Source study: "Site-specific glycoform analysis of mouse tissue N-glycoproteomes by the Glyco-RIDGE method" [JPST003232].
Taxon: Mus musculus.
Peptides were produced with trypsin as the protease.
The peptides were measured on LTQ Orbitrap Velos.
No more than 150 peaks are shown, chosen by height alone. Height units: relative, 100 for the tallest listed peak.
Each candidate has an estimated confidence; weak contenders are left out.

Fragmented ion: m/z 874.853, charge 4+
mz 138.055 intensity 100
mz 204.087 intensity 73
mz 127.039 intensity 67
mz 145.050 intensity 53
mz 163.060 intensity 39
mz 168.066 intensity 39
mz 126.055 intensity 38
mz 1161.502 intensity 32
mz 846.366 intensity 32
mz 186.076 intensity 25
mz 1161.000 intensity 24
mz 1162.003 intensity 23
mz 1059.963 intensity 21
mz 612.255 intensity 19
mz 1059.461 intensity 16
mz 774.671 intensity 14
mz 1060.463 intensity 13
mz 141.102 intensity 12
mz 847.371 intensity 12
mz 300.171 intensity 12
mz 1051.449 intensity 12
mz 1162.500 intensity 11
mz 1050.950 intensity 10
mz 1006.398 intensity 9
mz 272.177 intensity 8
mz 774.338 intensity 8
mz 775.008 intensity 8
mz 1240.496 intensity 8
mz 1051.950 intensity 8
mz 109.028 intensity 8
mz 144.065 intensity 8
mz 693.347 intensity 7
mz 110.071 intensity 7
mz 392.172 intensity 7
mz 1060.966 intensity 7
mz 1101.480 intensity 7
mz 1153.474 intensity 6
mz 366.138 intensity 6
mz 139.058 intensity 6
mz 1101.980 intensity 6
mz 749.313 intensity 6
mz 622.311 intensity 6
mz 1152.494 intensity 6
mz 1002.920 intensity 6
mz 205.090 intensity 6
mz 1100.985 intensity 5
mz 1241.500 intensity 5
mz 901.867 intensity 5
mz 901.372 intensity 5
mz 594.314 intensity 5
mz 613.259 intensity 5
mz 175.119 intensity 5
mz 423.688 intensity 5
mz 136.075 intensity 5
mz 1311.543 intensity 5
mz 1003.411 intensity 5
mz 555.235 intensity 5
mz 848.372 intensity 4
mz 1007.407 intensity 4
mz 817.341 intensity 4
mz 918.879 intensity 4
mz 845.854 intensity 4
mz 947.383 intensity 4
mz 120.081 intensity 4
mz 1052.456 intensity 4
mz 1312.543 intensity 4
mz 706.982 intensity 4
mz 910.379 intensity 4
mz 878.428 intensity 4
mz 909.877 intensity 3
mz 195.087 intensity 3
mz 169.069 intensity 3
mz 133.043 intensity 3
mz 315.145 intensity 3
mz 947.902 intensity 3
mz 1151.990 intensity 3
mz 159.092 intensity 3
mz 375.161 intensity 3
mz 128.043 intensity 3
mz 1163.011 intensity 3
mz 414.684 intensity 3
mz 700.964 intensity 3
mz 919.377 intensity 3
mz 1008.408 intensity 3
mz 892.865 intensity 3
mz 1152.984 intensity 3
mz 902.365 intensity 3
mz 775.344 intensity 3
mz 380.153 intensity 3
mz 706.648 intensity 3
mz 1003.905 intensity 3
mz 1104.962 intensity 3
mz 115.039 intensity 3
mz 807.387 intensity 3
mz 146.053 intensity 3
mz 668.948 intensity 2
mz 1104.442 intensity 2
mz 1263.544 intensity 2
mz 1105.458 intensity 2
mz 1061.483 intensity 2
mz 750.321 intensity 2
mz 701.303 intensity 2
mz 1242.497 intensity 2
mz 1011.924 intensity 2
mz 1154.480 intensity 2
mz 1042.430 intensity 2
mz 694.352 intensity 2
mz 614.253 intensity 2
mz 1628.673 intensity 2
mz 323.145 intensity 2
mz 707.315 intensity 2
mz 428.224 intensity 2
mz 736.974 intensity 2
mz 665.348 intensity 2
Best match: IWQGHAN[Glycan:HexNAc2Hex6]ASFC[Carbamidomethyl]PHGYGC[Carbamidomethyl]R
Probability: 90%
Calculated monoisotopic mass: 3495.3865 Da; Explained intensity: 67%; Protein's organism: Mus musculus; Neutral mass: 3495.383 Da; Order not shown by the fragments: G16-C17
Interpreted peaks:
m/z 138.055: HexNAc fragment oxonium
m/z 204.087: HexNAc oxonium
m/z 168.066: HexNAc-2H2O oxonium
m/z 1161.502: Y1++ iso1
m/z 846.366: y7+
m/z 186.076: HexNAc-H2O oxonium
m/z 1161.000: Y1++
m/z 1162.003: Y1++ iso2
m/z 1059.963: Y0++ iso1
m/z 612.255: y5+
m/z 1059.461: Y0++
m/z 774.671: Y1+++ iso1
m/z 1060.463: Y0++ iso2
m/z 847.371: y7+ iso1
m/z 300.171: b2+
m/z 1162.500: Y1++ iso3
m/z 1006.398: y8+
m/z 272.177: a2+
m/z 774.338: Y1+++
m/z 775.008: Y1+++ iso2
m/z 1240.496: y10+
m/z 144.065: HexNAc fragment oxonium
m/z 693.347: b6+
m/z 110.071: immonium H
m/z 392.172: y3+
m/z 1060.966: Y0++ iso3
m/z 1153.474: y9+
m/z 366.138: HexHexNAc oxonium
m/z 139.058: HexNAc fragment oxonium iso1
m/z 749.313: y6+
m/z 622.311: b5+
m/z 1002.920: y17++
m/z 205.090: HexNAc oxonium iso1
m/z 1241.500: y10+ iso1
m/z 901.867: y16-NH3++ iso1
m/z 901.372: y16-NH3++
m/z 594.314: a5+
m/z 613.259: y5+ iso1
m/z 175.119: y1+
m/z 423.688: y7++
m/z 136.075: immonium Y
m/z 1311.543: y11+
m/z 555.235: y4+
m/z 848.372: y7+ iso2
m/z 1007.407: y8+ iso1
m/z 817.341: y14++
m/z 845.854: y15++
m/z 120.081: immonium F
m/z 1312.543: y11+ iso1
m/z 706.982: Y0+++ iso1
m/z 910.379: y16++ iso1
m/z 878.428: b8+
m/z 909.877: y16++
m/z 195.087: internal GH
m/z 169.069: HexNAc-2H2O oxonium iso1
m/z 133.043: immonium C(cam)
m/z 315.145: internal WQ
m/z 159.092: immonium W
m/z 375.161: y6++
m/z 1008.408: y8+ iso2
m/z 902.365: y16-NH3++ iso2
m/z 775.344: Y1+++ iso3
m/z 706.648: Y0+++
m/z 807.387: b7+
m/z 668.948: y17+++
m/z 750.321: y6+ iso1
m/z 1242.497: y10+ iso2
m/z 1154.480: y9+ iso1
m/z 694.352: b6+ iso1
m/z 323.145: internal QGH
m/z 707.315: Y0+++ iso2
m/z 428.224: b3+
m/z 665.348: a6+